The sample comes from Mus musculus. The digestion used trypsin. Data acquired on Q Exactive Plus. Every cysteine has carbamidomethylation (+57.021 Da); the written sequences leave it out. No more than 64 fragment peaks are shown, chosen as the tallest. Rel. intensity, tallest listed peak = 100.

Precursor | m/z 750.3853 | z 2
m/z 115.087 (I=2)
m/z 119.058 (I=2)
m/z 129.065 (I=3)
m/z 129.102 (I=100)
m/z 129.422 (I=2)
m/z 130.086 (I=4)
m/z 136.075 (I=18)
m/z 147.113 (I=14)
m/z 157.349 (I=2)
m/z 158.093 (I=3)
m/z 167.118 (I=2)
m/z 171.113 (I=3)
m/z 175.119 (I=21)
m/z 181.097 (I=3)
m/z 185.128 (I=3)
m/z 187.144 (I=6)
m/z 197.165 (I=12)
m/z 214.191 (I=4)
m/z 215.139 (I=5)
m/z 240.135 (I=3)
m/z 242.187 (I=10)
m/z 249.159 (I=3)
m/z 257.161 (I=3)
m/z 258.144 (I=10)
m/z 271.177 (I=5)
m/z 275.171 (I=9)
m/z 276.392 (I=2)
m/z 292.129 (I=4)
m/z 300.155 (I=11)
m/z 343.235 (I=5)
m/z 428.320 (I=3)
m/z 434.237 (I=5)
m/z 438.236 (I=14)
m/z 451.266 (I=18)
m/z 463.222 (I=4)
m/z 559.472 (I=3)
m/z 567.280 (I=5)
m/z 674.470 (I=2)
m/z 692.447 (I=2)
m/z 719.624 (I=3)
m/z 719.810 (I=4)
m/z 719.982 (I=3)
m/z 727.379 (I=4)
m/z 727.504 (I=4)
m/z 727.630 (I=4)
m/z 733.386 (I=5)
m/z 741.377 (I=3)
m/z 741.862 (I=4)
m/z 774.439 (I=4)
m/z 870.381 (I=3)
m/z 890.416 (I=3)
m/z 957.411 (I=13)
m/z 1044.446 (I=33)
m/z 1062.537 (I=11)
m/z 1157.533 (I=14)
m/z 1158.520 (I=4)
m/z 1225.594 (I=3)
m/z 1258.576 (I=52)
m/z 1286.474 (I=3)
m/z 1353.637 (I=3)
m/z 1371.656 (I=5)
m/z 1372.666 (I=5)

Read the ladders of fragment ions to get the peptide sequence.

From precursor m/z 750.3853 and charge 2+, the neutral mass comes to 1498.756 Da.

y ladder, starting at 19.018 for water plus a proton, read from the C-terminus:
y1 147.113: +128.095 = K
y2 275.171: +128.058 = Q
y3 438.236: +163.065 = Y
y4 567.280: +129.044 = E
y 870.381: +303.101 = residues left unassigned
y 957.411: +87.030 = S
y 1044.446: +87.035 = S
y 1157.533: +113.087 = L/I
y 1258.576: +101.043 = T
y 1371.656: +113.080 = L/I
Last y -> MH+ (whole peptide): 128.11 = K

b series, reading in from the N-terminus, initial value a proton (1.007):
b2 242.187: +241.180 = possibly K + L/I (order not shown)
b3 343.235: +101.048 = T
b 1062.537: +719.302 = residues left unassigned
b 1225.594: +163.057 = Y
b 1353.637: +128.043 = Q
Last b -> MH+ - H2O (whole peptide): 128.12 = K

What the steps support is KLTLSS[303.101 Da]EYQK; they leave the rest open. L is written for L/I.

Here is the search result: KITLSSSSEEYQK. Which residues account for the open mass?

- SSE: calculated 303.107, observed 303.101
Peptide mass: 1498.752 Da (calculated).

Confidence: confident
Assignments: 129.102 (y1-H2O), 130.086 (y1-NH3), 136.075 (imm Y), 147.113 (y1), 187.144 (internal IT-CO), 214.191 (a2), 215.139 (internal IT), 242.187 (b2), 257.161 (y2-H2O), 258.144 (y2-NH3), 275.171 (y2), 292.129 (internal YQ), 343.235 (b3), 438.236 (y3), 567.280 (y4), 741.377 (prec-H2O 2+), 741.862 (prec-NH3 2+), 870.381 (y7), 957.411 (y8), 1044.446 (y9), 1062.537 (b10), 1157.533 (y10), 1225.594 (b11), 1258.576 (y11), 1353.637 (b12), 1371.656 (y12), 1372.666 (y12 13C)